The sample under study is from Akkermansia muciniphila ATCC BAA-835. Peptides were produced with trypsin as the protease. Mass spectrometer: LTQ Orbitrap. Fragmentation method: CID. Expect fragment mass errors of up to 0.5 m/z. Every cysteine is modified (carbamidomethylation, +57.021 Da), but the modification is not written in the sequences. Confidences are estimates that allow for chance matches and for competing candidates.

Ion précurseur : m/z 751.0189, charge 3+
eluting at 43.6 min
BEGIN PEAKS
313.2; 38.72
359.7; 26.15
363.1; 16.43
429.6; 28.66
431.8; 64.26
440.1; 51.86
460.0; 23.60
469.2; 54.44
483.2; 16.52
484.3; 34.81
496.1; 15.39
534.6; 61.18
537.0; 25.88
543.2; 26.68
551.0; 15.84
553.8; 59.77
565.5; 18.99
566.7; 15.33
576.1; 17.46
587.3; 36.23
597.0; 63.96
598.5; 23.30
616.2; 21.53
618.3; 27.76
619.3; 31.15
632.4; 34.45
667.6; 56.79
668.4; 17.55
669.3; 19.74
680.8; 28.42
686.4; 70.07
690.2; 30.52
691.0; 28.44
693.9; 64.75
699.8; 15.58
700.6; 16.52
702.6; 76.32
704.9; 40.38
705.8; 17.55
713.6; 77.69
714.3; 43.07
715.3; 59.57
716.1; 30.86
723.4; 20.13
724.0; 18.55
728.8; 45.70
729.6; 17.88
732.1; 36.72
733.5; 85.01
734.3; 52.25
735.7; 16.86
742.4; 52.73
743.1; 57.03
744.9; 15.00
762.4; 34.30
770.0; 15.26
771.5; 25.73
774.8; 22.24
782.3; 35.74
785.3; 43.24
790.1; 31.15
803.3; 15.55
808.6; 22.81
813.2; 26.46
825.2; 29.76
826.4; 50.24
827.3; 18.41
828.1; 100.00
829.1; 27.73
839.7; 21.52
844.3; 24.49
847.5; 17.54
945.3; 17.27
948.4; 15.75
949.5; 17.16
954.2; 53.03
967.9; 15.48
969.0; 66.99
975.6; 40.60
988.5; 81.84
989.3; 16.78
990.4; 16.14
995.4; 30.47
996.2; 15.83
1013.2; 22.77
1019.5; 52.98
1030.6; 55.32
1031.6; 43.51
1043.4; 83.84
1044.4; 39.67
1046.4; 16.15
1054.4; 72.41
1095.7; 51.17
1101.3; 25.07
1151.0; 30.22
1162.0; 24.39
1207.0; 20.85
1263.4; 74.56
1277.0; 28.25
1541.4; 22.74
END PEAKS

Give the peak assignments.
597.0 → y5
825.2 → y7
988.5 → y8
576.1 → y9²⁺
686.4 → y11²⁺
969.0 → y16²⁺
1019.5 → y17²⁺
1043.4 → b9
551.0 → b10²⁺
1263.4 → b11
632.4 → b11²⁺
713.6 → b12²⁺
1541.4 → b13
771.5 → b13²⁺
828.1 → b14²⁺
995.4 → b17²⁺
989.3 → y8 isotope
1044.4 → b9 isotope

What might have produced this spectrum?
VNTLLHMAYGYYDLGDYDK
Match confidence: 0.99
Lower-ranked matches: -

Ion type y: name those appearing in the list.
y5, y7, y8, y9, y11, y16 and y17.

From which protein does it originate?
Type II and III secretion system protein (Amuc_1098, B2UR39), residues 184 to 202.